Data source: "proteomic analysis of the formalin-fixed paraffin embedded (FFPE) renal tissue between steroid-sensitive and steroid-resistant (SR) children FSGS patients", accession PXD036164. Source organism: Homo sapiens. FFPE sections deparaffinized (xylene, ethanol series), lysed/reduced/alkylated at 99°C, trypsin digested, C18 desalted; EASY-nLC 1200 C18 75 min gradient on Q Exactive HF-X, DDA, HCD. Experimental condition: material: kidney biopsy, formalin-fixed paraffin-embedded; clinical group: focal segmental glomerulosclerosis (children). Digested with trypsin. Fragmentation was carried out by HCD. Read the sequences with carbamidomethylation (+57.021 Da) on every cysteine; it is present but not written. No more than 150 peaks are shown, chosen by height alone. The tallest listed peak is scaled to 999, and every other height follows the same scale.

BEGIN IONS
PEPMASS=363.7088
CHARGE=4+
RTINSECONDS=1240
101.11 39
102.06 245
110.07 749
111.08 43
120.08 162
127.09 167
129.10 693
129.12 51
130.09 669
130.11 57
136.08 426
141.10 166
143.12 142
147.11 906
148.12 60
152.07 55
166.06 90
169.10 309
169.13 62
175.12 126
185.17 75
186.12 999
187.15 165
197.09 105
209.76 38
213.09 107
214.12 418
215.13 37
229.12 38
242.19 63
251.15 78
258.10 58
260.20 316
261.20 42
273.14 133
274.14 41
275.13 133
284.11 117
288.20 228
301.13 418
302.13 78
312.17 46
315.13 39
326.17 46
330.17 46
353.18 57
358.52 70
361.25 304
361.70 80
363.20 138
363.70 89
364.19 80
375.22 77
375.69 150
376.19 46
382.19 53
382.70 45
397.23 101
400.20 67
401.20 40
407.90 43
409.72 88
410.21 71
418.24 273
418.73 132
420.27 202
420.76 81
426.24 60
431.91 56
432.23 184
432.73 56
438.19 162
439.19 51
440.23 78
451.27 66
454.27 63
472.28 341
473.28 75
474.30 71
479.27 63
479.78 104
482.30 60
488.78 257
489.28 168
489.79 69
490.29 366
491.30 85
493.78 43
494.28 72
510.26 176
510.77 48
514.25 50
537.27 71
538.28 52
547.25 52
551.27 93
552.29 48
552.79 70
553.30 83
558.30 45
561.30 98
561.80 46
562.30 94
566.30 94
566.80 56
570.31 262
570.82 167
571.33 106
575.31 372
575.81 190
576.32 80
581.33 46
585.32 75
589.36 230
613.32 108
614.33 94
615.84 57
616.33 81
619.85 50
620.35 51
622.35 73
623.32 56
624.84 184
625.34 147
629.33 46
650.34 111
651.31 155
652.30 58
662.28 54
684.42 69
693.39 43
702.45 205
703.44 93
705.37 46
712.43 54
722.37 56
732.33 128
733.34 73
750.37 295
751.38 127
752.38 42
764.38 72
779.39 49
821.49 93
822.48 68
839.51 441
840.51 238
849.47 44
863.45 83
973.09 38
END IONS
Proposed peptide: VNVYHHLVETLK
Match confidence: high
Molecular formula: C67H106N18O18
Monoisotopic mass: 1450.7932 Da
Precursor error: +8.8 ppm
Backbone bonds with an ion: 10 of 11
From protein: Glutathione hydrolase 5 proenzyme (GGT5, P36269)
Residues: 316-327
Precursor neutral mass: 1450.806 Da
Stretches of unproven order: V1-N2
Annotated peaks:
101.11,imm K
102.06,imm E
110.07,imm H
111.08,imm H 13C
129.10,y1-H2O
130.09,y1-NH3
130.11,y1-H2O 13C
136.08,imm Y
147.11,y1
148.12,y1 13C
186.12,a2
197.09,b2-NH3
214.12,b2
229.12,int. VE
242.19,y2-H2O
251.15,int. HL
260.20,y2
261.20,y2 13C
273.14,int. YH-CO
274.14,int. YH-CO 13C
275.13,int. HH
301.13,int. YH
302.13,int. YH 13C
361.25,y3
375.69,b6²⁺
376.19,b6²⁺ 13C
432.23,b7²⁺
438.19,int. YHH
439.19,int. YHH 13C
472.28,y4-H2O
473.28,y4-H2O 13C
479.27,int. HLVE
479.78,y8-H2O²⁺
488.78,y8²⁺
489.28,y8²⁺ 13C
489.79,y8²⁺ 13C2
490.29,y4
491.30,y4 13C
514.25,int. NVYH
561.30,y9-H2O²⁺
561.80,y9-H2O²⁺ 13C
570.31,y9²⁺
570.82,y9²⁺ 13C
585.32,a5
589.36,y5
613.32,b5
619.85,y10²⁺
620.35,y10²⁺ 13C
684.42,y6-H2O
702.45,y6
750.37,b6
751.38,b6 13C
752.38,b6 13C2
821.49,y7-H2O
822.48,y7-NH3
839.51,y7
840.51,y7 13C
863.45,b7